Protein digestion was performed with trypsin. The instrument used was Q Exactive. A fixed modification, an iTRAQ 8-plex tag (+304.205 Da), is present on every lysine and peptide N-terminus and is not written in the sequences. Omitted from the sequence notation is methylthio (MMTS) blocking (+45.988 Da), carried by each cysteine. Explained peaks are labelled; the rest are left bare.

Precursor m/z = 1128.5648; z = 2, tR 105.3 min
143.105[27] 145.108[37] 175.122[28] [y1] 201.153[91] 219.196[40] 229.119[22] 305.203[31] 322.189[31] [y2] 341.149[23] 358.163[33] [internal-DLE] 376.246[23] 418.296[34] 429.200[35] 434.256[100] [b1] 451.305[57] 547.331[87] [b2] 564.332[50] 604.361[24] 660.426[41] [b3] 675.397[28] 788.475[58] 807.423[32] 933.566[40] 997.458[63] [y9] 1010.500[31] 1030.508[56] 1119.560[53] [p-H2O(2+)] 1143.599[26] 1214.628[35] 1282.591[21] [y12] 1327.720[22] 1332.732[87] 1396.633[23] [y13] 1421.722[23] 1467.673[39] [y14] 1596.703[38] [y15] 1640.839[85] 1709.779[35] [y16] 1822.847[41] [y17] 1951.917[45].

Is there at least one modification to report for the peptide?
No, none to report.

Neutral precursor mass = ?
It is 2255.115 Da, since (m/z − 1.00728) × 2 gives that value.

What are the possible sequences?
* EILEANGLDSSGSDLEFR	near certain

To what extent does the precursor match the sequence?
Calculated m/z 1128.5685 implies an error of -3.3 ppm.

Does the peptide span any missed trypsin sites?
The peptide contains none.

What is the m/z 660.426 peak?
That's b3 at m/z 660.426, in other words the first 3 residues (EIL), charge 1+.